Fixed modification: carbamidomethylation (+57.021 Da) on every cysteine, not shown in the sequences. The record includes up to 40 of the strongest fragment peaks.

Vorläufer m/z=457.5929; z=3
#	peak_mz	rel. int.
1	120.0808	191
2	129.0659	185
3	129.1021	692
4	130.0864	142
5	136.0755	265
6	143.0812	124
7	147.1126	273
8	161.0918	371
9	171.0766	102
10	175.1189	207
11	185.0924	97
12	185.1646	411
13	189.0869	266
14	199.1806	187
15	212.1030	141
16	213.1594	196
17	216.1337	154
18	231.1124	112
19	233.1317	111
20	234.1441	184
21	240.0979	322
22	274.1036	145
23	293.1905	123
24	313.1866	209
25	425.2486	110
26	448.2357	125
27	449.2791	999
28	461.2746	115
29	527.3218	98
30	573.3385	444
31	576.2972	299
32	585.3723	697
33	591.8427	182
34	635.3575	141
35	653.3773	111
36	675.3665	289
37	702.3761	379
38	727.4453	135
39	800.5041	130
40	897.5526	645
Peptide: TSEGVPSKPLSLR
Probability: 99%
Molecular formula: C59H103N17O20
Calculated mass: 1369.7565 Da
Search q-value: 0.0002
Measured neutral mass: 1369.757 Da
Peak annotations:
449.2791  y8^2+
585.3723  y5
897.5526  y8
161.0918  a2
189.0869  b2
313.1866  int PSK
175.1189  y1
591.8427  y11^2+
274.1036  int SEG
635.3575  y12^2+
800.5041  y7
293.1905  y5^2+
171.0766  b2-H2O
527.3218  y10^2+

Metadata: The peptides result from digestion with trypsin. Ion dissociation was performed by HCD.